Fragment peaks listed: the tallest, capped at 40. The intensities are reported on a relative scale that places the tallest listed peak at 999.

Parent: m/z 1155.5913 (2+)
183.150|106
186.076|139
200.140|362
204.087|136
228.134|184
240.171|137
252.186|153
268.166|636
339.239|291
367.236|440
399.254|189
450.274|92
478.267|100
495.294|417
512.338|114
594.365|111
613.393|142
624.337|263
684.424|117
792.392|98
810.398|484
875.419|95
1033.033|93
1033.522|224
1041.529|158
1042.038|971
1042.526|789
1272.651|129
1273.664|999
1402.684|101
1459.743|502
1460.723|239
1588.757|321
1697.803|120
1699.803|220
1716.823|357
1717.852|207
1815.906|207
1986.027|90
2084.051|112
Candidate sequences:
1. NLPGLVQEGEPFSEEATLFTK[+4.0251] - 99%
Modified residues: a SILAC label on K21; Precursor error: -2.1 ppm; Explained intensity: 70%; Bond coverage: 13 of 20; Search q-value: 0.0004; Protein's organism: Homo sapiens; Residues the ladder does not order: N1-L2, G4-L5, P11-E15, T20-K21
Fragment annotation:
a2	200.140
b2	228.134
y2	252.186
LPG internal	268.166
PGLV internal	367.236
y3	399.254
b5-NH3	478.267
b5	495.294
y4	512.338
b6	594.365
y5	613.393
PGLVQE internal	624.337
y6	684.424
y19-H2O(2+)	1033.033
y19-NH3(2+)	1033.522
y19(2+)	1042.038
y11	1273.664
y12	1402.684
y13	1459.743
y14	1588.757
b16	1697.803
y15-NH3	1699.803
y15	1716.823
y16	1815.906
y18	1986.027

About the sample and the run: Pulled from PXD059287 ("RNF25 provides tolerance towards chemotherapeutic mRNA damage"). The sample comes from Homo sapiens. The proteins underwent trypsin digestion. Data were collected with HCD fragmentation on Q Exactive Plus.